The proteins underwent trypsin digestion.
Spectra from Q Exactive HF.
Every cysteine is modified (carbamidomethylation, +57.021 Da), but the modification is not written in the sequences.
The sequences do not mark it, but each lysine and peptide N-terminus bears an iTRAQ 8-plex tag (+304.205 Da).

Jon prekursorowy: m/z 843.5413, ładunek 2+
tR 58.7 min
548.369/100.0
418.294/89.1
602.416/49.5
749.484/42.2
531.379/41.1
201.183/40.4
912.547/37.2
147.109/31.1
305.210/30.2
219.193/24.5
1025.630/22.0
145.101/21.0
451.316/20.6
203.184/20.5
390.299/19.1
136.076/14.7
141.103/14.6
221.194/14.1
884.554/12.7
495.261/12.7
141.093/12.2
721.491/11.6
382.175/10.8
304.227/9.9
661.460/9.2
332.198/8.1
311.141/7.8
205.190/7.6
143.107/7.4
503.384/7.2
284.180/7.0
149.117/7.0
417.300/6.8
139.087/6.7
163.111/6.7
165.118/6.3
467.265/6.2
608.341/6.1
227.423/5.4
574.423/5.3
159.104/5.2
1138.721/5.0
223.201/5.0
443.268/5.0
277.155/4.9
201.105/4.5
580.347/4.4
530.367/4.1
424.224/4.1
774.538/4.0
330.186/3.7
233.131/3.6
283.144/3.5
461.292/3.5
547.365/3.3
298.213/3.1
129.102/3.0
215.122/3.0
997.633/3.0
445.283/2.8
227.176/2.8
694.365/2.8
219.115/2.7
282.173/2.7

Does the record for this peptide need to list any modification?
The answer is no.

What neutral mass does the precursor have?
Using (m/z − 1.00728) × 2, the mass is 1685.068 Da.

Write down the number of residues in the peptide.
9 residues in total.

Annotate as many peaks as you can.
451.32 (y1 +K), 548.37 (y2 +P), 774.54 (y4 +LL), 418.29 (b1 +I), 531.38 (b2 +L), 602.42 (b3 +A), 749.48 (b4 +F), 912.55 (b5 +Y), 1025.63 (b6 +L), 1138.72 (b7 +L), 390.30 (a1), 503.38 (a2), 574.42 (a3), 721.49 (a4), 884.55 (a5), 997.63 (a6), 227.18 (LL internal), 277.16 (YL internal), 283.14 (FY-CO internal), 311.14 (FY internal), 332.20 (LAF internal), 382.18 (AFY internal), 424.22 (FYL internal), 495.26 (LAFY internal), 136.08 (immonium Y), 305.21 (cleaved tag)

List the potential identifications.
{"ILAFYLLPK": "very high, 99%"}

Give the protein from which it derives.
Complement C3 (LOC102179374, A0A452ED72), residues 529 to 537 (not unique: other genes encoding it, 4).

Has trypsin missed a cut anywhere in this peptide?
None were missed.